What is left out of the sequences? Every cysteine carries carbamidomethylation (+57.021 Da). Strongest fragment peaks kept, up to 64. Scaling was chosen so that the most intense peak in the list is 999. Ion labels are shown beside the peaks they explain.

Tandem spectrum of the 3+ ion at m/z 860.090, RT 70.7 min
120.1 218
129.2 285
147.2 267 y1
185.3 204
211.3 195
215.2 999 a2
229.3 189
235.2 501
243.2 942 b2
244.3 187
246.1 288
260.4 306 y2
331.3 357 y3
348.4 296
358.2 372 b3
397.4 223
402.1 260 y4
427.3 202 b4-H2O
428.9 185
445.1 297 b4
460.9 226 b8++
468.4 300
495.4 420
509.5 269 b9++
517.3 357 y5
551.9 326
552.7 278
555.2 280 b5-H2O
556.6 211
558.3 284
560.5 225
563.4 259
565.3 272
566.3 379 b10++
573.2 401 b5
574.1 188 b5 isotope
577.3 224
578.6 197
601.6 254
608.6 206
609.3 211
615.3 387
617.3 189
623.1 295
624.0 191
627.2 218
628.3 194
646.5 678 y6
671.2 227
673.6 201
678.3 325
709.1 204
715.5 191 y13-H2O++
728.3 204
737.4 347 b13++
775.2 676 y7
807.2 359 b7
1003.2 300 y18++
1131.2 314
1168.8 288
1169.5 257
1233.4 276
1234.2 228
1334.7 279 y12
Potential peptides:
#1 IEDSQPHIPLIDDTDLEEDAALK at M+1, probability 90%
Modifications: none
Protein: Plasma membrane calcium-transporting ATPase 2 (Atp2b2, Q9R0K7)
Location: 1130-1152

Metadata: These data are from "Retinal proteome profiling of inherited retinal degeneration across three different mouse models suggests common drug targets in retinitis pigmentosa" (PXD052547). The sample material stems from Mus musculus. The sample: material: retina; genotype: RhoP23H/WT heterozygous; health: retinitis pigmentosa model (autosomal dominant). The protein sample was treated with trypsin for digestion. Mass spectrometer: Orbitrap Fusion Lumos. Fragmentation method: HCD. The fragment scans are low resolution (about ±0.5 m/z).